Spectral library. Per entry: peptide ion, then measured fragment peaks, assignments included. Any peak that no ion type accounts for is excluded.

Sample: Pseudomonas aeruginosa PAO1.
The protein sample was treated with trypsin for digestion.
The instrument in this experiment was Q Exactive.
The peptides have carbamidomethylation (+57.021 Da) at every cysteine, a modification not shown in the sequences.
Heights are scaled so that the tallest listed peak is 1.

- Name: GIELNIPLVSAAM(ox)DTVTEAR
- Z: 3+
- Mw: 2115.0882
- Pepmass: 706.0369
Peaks
(1167.525, 0.519) <y11>
(1104.537, 0.237) <y11-64+i>
(1103.525, 0.208) <y11-64>
(1080.495, 0.211) <y10>
(791.383, 0.248) <y7>
(676.362, 0.282) <y6>
(575.309, 0.212) <y5>
(476.243, 0.198) <y4>
(357.174, 0.257) <internal ELN>
(339.166, 0.160) <internal ELN-18>
(310.212, 0.248) <internal PLV>
(300.155, 0.279) <b3>
(246.155, 0.223) <y2>
(175.119, 0.311) <y1>
(171.113, 1.000) <b2>
$$$$
Confidence: 99%